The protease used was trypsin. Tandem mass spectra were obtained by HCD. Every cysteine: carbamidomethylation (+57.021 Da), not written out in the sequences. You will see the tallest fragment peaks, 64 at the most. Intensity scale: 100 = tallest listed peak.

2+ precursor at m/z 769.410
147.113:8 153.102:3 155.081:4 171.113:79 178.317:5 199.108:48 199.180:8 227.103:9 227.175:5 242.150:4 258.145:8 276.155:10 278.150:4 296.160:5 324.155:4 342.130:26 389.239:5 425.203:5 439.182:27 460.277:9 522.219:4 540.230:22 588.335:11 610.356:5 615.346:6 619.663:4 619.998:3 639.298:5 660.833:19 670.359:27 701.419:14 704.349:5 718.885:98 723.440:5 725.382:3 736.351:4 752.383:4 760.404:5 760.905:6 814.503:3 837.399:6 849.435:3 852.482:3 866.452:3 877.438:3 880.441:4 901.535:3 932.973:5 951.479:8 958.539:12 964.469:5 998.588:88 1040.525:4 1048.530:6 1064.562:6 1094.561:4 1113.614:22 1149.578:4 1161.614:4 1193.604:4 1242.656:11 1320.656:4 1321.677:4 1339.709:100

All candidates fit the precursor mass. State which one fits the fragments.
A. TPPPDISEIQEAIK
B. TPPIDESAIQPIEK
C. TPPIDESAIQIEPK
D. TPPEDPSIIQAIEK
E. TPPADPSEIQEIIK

Answer: D
In terms of matched b and y ions, the counts are 11 for A, 10 for B, 7 for C, 20 for D and 7 for E.

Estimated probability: 0.99
Fragment matches: 147.113: y1 | 276.155: y2 | 389.239: y3 | 460.277: y4 | 588.335: y5 | 701.419: y6 | 814.503: y7 | 901.535: y8 | 998.588: y9 | 1113.614: y10 | 1242.656: y11 | 1339.709: y12 | 670.359: y12++ | 718.885: y13++ | 199.108: b2 | 296.160: b3 | 425.203: b4 | 540.230: b5 | 837.399: b8 | 1149.578: b11 | 258.145: y2-H2O | 278.150: b3-H2O | 522.219: b5-H2O | 171.113: a2 | 760.404: precursor-H2O++ | 199.180: int. II-CO | 227.103: int. PE | 227.175: int. II | 242.150: int. IQ | 324.155: int. PPE | 342.130: int. PED | 439.182: int. PPED | 610.356: int. PSIIQA | 639.298: int. PEDPSI | 760.905: precursor-H2O++ isotope